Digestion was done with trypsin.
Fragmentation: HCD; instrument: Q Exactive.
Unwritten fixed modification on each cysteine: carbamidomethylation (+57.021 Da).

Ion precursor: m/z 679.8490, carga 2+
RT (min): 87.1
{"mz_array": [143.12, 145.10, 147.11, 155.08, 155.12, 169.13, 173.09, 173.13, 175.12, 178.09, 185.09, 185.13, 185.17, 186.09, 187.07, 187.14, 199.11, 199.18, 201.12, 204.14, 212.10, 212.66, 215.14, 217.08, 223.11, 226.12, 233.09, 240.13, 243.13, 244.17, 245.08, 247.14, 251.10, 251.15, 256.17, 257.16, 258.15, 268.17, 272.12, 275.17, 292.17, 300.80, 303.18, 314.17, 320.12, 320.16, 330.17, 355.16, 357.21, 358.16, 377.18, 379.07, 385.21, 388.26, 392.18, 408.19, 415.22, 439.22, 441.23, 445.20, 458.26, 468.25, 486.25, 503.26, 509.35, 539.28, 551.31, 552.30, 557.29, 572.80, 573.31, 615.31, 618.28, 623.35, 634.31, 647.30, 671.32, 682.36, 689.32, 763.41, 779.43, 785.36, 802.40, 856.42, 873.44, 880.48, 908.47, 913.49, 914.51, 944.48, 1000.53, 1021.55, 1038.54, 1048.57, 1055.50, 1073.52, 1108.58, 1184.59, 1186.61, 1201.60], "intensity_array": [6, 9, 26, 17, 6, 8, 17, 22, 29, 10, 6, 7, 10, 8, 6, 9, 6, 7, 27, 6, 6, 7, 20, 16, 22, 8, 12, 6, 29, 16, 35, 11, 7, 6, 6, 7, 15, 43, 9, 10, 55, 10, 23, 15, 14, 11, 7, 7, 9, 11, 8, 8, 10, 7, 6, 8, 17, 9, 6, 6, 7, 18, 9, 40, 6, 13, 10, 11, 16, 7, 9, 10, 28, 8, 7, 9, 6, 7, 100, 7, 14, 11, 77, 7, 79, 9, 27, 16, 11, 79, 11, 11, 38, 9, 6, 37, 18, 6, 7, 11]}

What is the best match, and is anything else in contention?
ATLEAAIADAEQR [near certain]

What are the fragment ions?
689.32 -> y6; 873.44 -> y8; 944.48 -> y9; 802.40 -> y7; 268.17 -> b3-H2O; 503.26 -> y4; 1073.52 -> y10; 175.12 -> y1; 243.13 -> internal LE; 618.28 -> y5; 303.18 -> y2; 215.14 -> internal TL; 468.25 -> b5-H2O; 415.22 -> b4; 173.09 -> b2; 155.08 -> b2-H2O; 557.29 -> b6; 314.17 -> internal LEA; 539.28 -> b6-H2O; 385.21 -> internal LEAA; 486.25 -> b5; 145.10 -> a2; 187.14 -> internal TL-CO; 272.12 -> internal EAA; 458.26 -> a5; 856.42 -> y8-NH3; 1186.61 -> y11; 185.13 -> internal AI; 187.07 -> internal AD; 256.17 -> internal AAI; 1055.50 -> y10-H2O; 1184.59 -> b12

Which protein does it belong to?
Keratin, type II cytoskeletal 8 (Krt8, Q10758), residues 329 to 341; it is shared, with other genes numbering 1.

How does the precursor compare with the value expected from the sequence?
Error -0.2 ppm vs. calculated m/z 679.8492.